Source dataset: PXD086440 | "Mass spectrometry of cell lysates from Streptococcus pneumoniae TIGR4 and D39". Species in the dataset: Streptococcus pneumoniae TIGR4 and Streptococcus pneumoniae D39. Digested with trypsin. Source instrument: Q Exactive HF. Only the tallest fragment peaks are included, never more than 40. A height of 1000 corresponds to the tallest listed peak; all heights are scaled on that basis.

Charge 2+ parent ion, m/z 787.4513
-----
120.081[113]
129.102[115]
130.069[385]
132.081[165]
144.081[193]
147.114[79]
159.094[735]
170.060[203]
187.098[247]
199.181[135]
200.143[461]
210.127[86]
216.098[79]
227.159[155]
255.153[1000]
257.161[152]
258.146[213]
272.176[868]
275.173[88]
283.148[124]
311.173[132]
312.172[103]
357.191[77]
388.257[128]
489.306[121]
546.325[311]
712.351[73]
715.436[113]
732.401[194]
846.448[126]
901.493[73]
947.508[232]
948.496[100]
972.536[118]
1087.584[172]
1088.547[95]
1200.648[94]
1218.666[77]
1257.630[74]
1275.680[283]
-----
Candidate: ILFLDAADKELVAR - 90%
Modifications: none; Theoretical neutral mass: 1572.8875 Da; Mass error: +0.3 ppm; Share of listed intensity explained: 8%; Bonds covered: 4 of 13; Species: Streptococcus pneumoniae; Order taken from the database: I1-F3, L4-D5, A7-D8, K9-R14
Annotation:
ion	m/z
imm. F	120.081
a2	199.181
y6	715.436
y8	901.493
y9	972.536
y11	1200.648